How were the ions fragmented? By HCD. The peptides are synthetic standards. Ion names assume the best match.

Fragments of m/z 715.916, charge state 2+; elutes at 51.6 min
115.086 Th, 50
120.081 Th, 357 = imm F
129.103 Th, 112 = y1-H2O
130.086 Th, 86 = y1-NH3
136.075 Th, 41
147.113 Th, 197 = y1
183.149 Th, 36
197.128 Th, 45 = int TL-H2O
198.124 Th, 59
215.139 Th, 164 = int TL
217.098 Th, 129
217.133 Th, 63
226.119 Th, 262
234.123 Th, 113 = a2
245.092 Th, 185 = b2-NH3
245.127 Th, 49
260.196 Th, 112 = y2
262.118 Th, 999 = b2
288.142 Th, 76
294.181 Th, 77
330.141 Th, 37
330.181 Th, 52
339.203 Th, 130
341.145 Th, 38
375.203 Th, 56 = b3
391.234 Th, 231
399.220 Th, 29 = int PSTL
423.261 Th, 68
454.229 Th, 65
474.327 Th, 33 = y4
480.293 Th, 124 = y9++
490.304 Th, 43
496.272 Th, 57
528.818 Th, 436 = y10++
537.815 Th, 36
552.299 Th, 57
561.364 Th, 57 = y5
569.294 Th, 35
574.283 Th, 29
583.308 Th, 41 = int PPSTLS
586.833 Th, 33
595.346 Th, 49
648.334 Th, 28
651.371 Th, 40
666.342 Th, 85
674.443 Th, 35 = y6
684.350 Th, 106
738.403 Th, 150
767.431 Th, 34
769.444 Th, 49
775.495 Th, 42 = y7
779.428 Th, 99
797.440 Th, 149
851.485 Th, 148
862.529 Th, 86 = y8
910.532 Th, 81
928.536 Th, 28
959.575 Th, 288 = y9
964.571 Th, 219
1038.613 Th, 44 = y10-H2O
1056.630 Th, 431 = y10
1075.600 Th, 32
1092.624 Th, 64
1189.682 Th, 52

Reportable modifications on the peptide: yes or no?
Nope.

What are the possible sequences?
* FNIPPSTLSTILK, 99%

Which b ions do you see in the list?
b2 and b3.

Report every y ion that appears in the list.
y1, y2, y4, y5, y6, y7, y8, y9 and y10.

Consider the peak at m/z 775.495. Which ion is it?
At m/z 775.495 the ion is y7, which denotes the last 7 residues (TLSTILK), charge 1+.

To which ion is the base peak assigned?
The ion observed at m/z 262.118 is b2. It represents the first 2 residues (FN), charge 1+.